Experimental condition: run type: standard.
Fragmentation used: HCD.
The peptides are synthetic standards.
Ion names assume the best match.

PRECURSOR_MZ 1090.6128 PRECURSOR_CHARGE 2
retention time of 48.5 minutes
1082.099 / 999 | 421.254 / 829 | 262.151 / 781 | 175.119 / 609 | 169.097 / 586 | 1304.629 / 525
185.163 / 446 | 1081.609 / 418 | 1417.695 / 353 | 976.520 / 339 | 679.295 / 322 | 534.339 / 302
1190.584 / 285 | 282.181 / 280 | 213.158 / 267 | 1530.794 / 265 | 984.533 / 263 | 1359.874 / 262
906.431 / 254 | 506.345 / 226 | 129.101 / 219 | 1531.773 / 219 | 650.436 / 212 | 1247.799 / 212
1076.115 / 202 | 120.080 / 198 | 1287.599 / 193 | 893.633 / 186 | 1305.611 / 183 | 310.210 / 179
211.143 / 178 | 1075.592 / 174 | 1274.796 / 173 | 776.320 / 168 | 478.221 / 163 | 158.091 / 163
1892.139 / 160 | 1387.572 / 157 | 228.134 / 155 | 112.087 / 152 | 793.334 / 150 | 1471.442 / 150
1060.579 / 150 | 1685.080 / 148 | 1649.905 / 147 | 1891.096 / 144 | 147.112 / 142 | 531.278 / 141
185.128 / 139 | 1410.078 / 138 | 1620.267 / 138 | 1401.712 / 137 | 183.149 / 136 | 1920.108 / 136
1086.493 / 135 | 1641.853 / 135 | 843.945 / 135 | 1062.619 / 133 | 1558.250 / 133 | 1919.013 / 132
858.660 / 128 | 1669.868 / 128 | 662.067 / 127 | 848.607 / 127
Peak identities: 175.119 y1+, 262.151 y2+, 478.221 y4+, 679.295 y6+, 793.334 y7+, 906.431 y8+, 1190.584 y11+, 1304.629 y12+, 1417.695 y13+, 1530.794 y14+, 843.945 y15++, 984.533 y18++, 213.158 b2+, 310.210 b3+, 650.436 b6+, 1274.796 b12+, 158.091 y1-NH3+, 776.320 y7-NH3+, 1287.599 y12-NH3+, 1669.868 y15-NH3+, 185.163 a2+, 1081.609 precursor-H2O++, 1082.099 precursor-NH3++, 169.097 internal PA, 183.149 internal LP-CO, 185.128 internal AL, 211.143 internal LP, 228.134 internal LN, 282.181 internal LPA, 112.087 immonium R-NH3
Rank 1: VLPALRILNGNILNSNSESR (prob. 0.99)
Modifications: none
Molecular formula: C93H162N30O30
Monoisotopic mass: 2179.2073 Da
Precursor error: +1.7 ppm
Explained intensity: 58%
Backbone bonds with an ion: 13 of 19
Residues the ladder does not order: V1-L2, A4-L5, G10-I12, S15-N16, S17-E18